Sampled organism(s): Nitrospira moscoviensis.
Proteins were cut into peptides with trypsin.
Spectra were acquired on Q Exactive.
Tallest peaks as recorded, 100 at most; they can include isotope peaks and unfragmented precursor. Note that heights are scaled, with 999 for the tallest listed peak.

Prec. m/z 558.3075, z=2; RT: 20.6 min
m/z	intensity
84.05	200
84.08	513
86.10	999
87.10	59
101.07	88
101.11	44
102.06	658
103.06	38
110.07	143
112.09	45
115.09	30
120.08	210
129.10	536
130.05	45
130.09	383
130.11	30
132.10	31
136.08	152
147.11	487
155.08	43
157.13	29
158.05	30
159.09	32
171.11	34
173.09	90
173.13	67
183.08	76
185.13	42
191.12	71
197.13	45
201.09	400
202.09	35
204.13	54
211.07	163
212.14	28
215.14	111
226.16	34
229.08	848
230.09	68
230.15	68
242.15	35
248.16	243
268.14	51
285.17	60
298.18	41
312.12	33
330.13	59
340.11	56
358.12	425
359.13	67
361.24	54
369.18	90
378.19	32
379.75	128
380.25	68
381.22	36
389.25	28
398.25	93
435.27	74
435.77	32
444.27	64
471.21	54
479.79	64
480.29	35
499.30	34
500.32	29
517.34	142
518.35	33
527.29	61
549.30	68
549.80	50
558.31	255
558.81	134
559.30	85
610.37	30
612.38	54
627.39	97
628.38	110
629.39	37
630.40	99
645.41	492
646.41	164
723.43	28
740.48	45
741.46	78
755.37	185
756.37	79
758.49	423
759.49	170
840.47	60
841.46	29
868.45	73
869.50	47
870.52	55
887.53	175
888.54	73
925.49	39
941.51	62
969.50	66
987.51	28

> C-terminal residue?
K = lysine.

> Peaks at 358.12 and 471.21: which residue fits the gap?
Between the peaks lies a gap of 113.09, matching leucine or isoleucine (L/I), for which the residue mass is 113.08.

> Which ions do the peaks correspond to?
| m/z | ion |
|---|---|
| 147.11 | y1 |
| 248.16 | y2 |
| 361.24 | y3 |
| 517.34 | y4 |
| 645.41 | y5 |
| 758.49 | y6 |
| 379.75 | y6++ |
| 887.53 | y7 |
| 444.27 | y7++ |
| 479.79 | y8++ |
| 158.05 | b1 |
| 229.08 | b2 |
| 358.12 | b3 |
| 471.21 | b4 |
| 755.37 | b6 |
| 378.19 | b6++ |
| 868.45 | b7 |
| 969.50 | b8 |
| 129.10 | y1-H2O |
| 130.09 | y1-NH3 |
| 230.15 | y2-H2O |
| 500.32 | y4-NH3 |
| 627.39 | y5-H2O |
| 628.38 | y5-NH3 |
| 740.48 | y6-H2O |
| 741.46 | y6-NH3 |
| 435.27 | y7-H2O++ |
| 211.07 | b2-H2O |
| 340.11 | b3-H2O |
| 369.18 | b6-H2O++ |
| 130.05 | a1 |
| 201.09 | a2 |
| 330.13 | a3 |
| 941.51 | a8 |
| 549.30 | p-H2O++ |
| 558.31 | p++ |
| 197.13 | internal LT-H2O |
| 215.14 | internal LT |
| 242.15 | internal IQ |
| 285.17 | internal QR |
| 398.25 | internal IQR |
| 499.30 | internal QRLT |
| 527.29 | internal EIQR |
| 84.05 | immonium E-H2O |
| 84.08 | immonium K-NH3 |
| 86.10 | immonium L/I |
| 101.07 | immonium Q |
| 101.11 | immonium K |
| 102.06 | immonium E |
| 112.09 | immonium R-NH3 |
| 87.10 | immonium L/I isotope |
| 103.06 | immonium E isotope |
| 130.11 | y1-H2O isotope |
| 202.09 | a2 isotope |
| 230.09 | b2 isotope |
| 359.13 | b3 isotope |
| 380.25 | y6++ isotope |
| 435.77 | y7-H2O++ isotope |
| 480.29 | y8++ isotope |
| 518.35 | y4 isotope |
| 549.80 | p-H2O++ isotope |
| 558.81 | p++ isotope |
| 629.39 | y5-NH3 isotope |
| 646.41 | y5 isotope |
| 756.37 | b6 isotope |
| 759.49 | y6 isotope |
| 888.54 | y7 isotope |

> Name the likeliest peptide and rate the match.
(+27.99)-EAEIQRLTK
How sure: strong

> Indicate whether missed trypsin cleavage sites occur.
1 (after R6).

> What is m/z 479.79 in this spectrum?
The peak at m/z 479.79 comes from y8++, that is, the last 8 residues (AEIQRLTK), charge 2+.

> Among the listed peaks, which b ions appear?
b1, b2, b3, b4, b6, b7 and b8.

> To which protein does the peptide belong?
OmpA-like domain-containing protein (NITMOv2_2507, A0A0K2GD97), residues 347 to 355.